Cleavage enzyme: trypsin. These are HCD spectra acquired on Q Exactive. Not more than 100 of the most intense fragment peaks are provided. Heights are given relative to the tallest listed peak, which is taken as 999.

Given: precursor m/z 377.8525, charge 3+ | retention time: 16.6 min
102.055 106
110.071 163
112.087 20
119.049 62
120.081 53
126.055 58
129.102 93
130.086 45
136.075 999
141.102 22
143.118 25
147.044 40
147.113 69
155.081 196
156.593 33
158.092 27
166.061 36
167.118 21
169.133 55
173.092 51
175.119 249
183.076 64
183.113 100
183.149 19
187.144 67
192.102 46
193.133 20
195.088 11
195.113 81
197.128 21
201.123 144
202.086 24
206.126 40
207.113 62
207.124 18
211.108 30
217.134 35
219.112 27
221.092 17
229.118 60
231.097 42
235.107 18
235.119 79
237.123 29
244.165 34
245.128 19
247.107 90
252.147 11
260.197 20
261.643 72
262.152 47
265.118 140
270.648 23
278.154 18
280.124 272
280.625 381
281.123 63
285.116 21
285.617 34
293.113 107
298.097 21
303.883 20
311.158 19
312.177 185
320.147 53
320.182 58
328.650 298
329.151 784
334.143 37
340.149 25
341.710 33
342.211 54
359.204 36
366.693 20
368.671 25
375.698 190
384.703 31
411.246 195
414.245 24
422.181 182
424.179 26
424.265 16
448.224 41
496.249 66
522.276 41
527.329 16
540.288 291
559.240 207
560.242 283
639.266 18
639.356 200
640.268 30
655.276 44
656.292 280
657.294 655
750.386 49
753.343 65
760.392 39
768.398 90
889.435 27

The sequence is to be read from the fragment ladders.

The precursor, m/z 377.8525 with charge state 3+, has neutral mass 1130.536 Da.

From the C-terminus, the y series, with water plus one proton (19.018) as its origin:
y1 175.119: +156.101 = R
y2 312.177: +137.058 = H
y3 411.246: +99.069 = V
y4 540.288: +129.042 = E
y5 639.356: +99.068 = V
y6 768.398: +129.042 = E
Final y -> MH+: 363.14 = an unresolved gap

Together the steps give {363.14}EVEVHR, with each open stretch written as its mass.

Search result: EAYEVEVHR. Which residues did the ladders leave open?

EAY weighs 363.143, for the gap of 363.14.
The peptide's calculated mass is 1130.536 Da.

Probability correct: 99%
Interpreted peaks: 136.075: imm(Y), 540.288: y4, 175.119: y1, 639.356: y5, 411.246: y3, 375.698: y6-H2O 2+, 312.177: y2, 110.071: imm(H), 102.055: a1, 768.398: y6, 261.643: y4-H2O 2+, 183.076: b2-H2O, 320.182: y5 2+, 173.092: a2, 750.386: y6-H2O, 522.276: y4-H2O, 206.126: y3 2+, 156.593: y2 2+, 384.703: y6 2+, 158.092: y1-NH3, 270.648: y4 2+, 112.087: imm(R-NH3), 311.158: y7 3+